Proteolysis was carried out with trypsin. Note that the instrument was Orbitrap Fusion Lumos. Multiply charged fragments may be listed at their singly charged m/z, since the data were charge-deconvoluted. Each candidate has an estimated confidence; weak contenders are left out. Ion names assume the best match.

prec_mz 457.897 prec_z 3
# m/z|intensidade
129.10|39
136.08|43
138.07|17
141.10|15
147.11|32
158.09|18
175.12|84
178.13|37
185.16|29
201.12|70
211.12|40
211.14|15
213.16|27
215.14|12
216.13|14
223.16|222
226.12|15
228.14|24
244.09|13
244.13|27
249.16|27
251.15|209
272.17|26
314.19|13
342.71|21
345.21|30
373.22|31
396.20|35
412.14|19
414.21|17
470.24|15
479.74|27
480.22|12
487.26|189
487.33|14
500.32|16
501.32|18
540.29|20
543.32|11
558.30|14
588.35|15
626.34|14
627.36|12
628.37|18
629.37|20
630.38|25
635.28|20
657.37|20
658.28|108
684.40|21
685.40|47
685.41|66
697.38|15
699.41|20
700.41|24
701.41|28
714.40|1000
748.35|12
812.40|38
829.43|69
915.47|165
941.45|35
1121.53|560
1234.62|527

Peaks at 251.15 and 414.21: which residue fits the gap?
Delta = 163.06; match: tyrosine (Y) (residue mass 163.06).

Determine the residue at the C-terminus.
Arginine (R).

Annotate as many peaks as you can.
y6+ = 714.40, y9+ = 1121.53, y10+ = 1234.62, a2+ = 223.16, b2+ = 251.15, y4+ = 487.26, b5+ = 658.28, y1+ = 175.12, y7+ = 829.43, immonium Y = 136.08, y7-NH3+ = 812.40, b3-H2O+ = 396.20, y8-NH3+ = 941.45, y8++ = 479.74, y4++ = 244.13, AR internal = 228.14, y1-NH3+ = 158.09, b3+ = 414.21, y4-NH3+ = 470.24, y5-NH3+ = 626.34

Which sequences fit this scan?
HLYEDARPSQR
Conf.: near certain, 99%
Next best: -

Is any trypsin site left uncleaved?
It has none.

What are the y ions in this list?
y1, y4, y6, y7, y8, y9 and y10.

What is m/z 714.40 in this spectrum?
At m/z 714.40 the ion is y6+, which denotes the last 6 residues (ARPSQR), charge 1+.